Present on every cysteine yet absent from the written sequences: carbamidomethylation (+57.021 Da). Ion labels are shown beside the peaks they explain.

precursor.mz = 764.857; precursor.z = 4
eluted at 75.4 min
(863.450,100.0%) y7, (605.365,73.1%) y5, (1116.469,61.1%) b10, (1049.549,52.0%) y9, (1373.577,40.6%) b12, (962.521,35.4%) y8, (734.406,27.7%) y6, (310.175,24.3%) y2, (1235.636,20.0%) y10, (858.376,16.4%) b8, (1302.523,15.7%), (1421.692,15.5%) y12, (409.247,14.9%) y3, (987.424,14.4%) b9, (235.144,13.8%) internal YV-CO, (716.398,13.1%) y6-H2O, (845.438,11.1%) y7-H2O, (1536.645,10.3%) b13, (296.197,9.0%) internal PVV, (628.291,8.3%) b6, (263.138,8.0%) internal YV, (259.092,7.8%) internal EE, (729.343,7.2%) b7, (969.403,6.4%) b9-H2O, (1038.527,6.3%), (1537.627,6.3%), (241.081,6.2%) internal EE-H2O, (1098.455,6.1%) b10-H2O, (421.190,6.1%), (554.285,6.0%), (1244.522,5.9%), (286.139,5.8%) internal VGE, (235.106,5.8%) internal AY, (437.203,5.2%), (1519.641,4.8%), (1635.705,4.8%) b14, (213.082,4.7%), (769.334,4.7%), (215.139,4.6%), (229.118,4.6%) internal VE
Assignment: KETGPDTEEEWAYVGEWSVEEPVVYK
How sure: high, 99%
Other possibilities: -
Modifications: none; Theoretical neutral mass: 3055.3975 Da; Matched intensity: 90%; Bond coverage: 16 of 25; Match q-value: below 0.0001; Protein's organism: Sordaria macrospora; Measured neutral mass: 3055.399 Da

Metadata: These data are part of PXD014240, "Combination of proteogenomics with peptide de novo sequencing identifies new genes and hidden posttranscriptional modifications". Organism of origin: Sordaria macrospora. Protein digestion was performed with trypsin.